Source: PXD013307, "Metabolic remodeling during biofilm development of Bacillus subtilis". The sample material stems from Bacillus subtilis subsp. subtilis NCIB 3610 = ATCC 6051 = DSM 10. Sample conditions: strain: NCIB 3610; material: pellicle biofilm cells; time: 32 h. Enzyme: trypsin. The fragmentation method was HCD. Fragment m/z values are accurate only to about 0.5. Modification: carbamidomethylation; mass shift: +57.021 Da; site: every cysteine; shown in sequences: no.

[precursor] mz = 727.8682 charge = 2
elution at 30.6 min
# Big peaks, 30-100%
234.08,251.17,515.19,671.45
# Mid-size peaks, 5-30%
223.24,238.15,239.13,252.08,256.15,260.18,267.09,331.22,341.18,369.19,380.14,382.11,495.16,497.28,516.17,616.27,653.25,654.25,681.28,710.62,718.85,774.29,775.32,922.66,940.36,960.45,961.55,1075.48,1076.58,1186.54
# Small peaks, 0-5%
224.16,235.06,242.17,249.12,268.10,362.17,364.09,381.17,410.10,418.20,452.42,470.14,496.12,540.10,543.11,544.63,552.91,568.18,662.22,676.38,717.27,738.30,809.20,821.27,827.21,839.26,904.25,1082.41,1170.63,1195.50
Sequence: LHEDWGTTPSAIK
Certainty: near certain, 99%
Other candidates: -
Modifications: none
Chemical formula: C65H99N17O21
Precursor mass error: +1.2 ppm
Matched intensity: 69%
Bond coverage: 11 of 12
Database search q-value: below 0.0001
Observed mass: 1453.722 Da
Fragment matches:
ion	m/z
a(2)	223.24
y(2)-H2O	242.17
b(2)	251.17
y(2)	260.18
y(3)	331.22
b(3)-H2O	362.17
b(3)	380.14
b(3) M+1	381.17
y(4)	418.20
b(4)	495.16
b(4) M+1	496.12
y(5)-H2O	497.28
y(5)	515.19
y(5) M+1	516.17
y(6)	616.27
a(5)	653.25
y(12)²⁺	671.45
b(5)	681.28
y(7)	717.27
p-H2O²⁺	718.85
b(6)	738.30
y(8)	774.29
y(8) M+1	775.32
b(7)-H2O	821.27
b(7)	839.26
b(8)	940.36
y(9)	960.45
y(9) M+1	961.55
y(10)	1075.48
y(10) M+1	1076.58
y(11)-H2O	1186.54
b(11)	1195.50